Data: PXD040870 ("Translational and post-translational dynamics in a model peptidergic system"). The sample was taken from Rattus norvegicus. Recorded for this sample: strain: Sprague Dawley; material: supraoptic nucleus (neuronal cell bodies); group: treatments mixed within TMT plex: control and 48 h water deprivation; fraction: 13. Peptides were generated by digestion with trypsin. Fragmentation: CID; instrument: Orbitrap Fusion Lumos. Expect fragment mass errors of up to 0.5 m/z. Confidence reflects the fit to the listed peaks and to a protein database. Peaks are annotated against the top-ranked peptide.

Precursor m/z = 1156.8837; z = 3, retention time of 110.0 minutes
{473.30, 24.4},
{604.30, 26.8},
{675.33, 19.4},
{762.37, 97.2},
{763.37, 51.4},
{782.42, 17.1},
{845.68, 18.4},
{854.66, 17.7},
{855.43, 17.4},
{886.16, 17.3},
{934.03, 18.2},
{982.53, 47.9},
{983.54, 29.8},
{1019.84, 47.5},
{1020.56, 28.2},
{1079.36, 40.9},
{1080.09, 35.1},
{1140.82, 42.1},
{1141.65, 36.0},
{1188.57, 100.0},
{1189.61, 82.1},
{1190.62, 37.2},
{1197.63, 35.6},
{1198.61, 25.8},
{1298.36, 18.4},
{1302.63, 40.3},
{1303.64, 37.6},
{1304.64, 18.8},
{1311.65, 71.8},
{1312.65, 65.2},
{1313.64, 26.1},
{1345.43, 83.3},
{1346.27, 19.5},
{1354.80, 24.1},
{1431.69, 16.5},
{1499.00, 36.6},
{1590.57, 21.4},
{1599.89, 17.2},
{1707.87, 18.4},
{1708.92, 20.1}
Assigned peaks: 1188.57 = y11, 762.37 = y7, 1345.43 = b22-H2O++, 1311.65 = b9, 1312.65 = b9 isotope, 763.37 = y7 isotope, 982.53 = b6, 1019.84 = b16++, 1140.82 = b18++, 1079.36 = y20++, 1303.64 = y12, 1499.00 = b25++, 1197.63 = b8, 983.54 = b6 isotope, 604.30 = y5, 1198.61 = b8 isotope, 473.30 = y4, 1708.92 = b13 isotope, 675.33 = y6, 1304.64 = y12 isotope, 845.68 = y15++ or b13-H2O++, 1707.87 = b13, 854.66 = b13++, 782.42 = b4, 1431.69 = y13
Top hit: (tmtpro)-SMMQSLSQNPDLAAQMQN(deam)PDTLSAMSNPR
Assignment confidence: 0.50
Runners-up: (tmtpro)-SMMQSLSQNPDLAAQMQNPDTLSAMSNPR at M+1 (0.15); (tmtpro)-SMMQSLSQNPDLAAQMQ(deam)NPDTLSAMSNPR (0.10); (tmtpro)-SMMQSLSQN(deam)PDLAAQMQNPDTLSAMSNPR (0.05)